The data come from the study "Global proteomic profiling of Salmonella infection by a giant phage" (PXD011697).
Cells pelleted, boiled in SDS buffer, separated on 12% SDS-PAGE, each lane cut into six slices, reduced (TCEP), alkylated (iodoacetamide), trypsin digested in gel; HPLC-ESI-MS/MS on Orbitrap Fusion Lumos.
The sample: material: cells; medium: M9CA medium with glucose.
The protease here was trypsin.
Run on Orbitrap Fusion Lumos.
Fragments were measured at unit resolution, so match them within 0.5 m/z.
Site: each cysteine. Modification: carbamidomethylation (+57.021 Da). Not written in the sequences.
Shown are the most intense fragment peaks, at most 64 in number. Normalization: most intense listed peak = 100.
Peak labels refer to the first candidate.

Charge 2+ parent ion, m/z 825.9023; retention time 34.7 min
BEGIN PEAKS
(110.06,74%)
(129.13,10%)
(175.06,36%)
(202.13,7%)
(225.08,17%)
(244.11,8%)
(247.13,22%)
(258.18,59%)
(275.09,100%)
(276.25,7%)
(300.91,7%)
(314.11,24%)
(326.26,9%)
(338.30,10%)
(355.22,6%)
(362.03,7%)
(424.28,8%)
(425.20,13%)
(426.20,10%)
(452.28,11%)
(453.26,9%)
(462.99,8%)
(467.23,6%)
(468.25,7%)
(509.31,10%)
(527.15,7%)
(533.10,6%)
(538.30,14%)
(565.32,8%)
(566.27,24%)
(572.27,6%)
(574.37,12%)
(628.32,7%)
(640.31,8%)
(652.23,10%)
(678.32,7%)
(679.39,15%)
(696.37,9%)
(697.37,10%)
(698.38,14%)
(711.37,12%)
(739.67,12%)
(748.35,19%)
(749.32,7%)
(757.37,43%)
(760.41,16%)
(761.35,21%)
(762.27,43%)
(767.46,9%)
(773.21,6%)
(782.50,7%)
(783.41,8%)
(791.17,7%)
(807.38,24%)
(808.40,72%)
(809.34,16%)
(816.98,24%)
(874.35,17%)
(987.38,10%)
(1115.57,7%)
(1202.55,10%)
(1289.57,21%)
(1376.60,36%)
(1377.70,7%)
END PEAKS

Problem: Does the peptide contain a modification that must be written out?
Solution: Negative.

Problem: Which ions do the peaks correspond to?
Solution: 175.06 y1, 574.37 y5, 760.41 y7, 874.35 y8, 987.38 y9, 1115.57 y10, 1202.55 y11, 1289.57 y12, 1376.60 y13, 757.37 y14++, 275.09 b2, 362.03 b3, 748.35 y14-H2O++, 247.13 a2, 816.98 parent-H2O++, 1377.70 y13 isotope

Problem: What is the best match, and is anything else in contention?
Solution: HHSSSQLNGENATLR
Match confidence: 0.99

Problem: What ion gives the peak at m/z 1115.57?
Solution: At m/z 1115.57: y10, corresponding to the last 10 residues (QLNGENATLR), charge 1+.

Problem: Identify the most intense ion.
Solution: m/z 275.09 is identified as b2, representing the first 2 residues (HH), charge 1+.

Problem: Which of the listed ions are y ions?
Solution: y1, y5, y7, y8, y9, y10, y11, y12, y13 and y14.

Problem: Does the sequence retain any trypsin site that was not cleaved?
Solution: No missed cleavages.